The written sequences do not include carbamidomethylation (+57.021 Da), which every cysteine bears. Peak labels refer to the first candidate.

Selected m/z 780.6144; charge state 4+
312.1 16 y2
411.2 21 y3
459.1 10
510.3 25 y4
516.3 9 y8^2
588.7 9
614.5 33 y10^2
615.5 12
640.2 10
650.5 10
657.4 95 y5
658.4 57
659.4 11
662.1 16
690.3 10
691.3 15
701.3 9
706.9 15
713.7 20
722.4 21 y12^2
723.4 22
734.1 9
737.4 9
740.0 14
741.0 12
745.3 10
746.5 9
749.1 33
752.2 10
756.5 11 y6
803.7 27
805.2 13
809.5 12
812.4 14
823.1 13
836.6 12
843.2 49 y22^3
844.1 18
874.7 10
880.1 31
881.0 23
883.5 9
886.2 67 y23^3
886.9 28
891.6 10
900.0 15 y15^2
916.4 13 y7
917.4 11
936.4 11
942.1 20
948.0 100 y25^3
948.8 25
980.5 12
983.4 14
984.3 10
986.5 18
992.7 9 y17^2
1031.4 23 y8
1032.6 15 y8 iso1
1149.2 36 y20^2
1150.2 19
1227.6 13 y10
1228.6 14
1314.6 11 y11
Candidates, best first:
#1 YDGQETEPTDGKQNLESPVDCVFVVHR (confidence 99%)
Molecular formula: C133H203N37O48S | Mass error: -0.5 ppm | Matched intensity: 45% | Backbone bonds with an ion: 16 of 26 | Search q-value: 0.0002 | Neutral mass: 3118.428 Da

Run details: Origin (species): Trypanosoma cruzi Dm28c. Affinity-purified proteins were run into 4–12% NuPAGE gel, silver-stained, excised and digested in-gel with trypsin; peptides were analysed by nano LC-MS/MS on C18 with an Orbitrap (data-dependent CID). Sample details: strain: Dm28c; genotype: wild type. The digestion used trypsin. The instrument in this experiment was LTQ Orbitrap XL ETD. Fragments were measured at unit resolution, so match them within 0.5 m/z.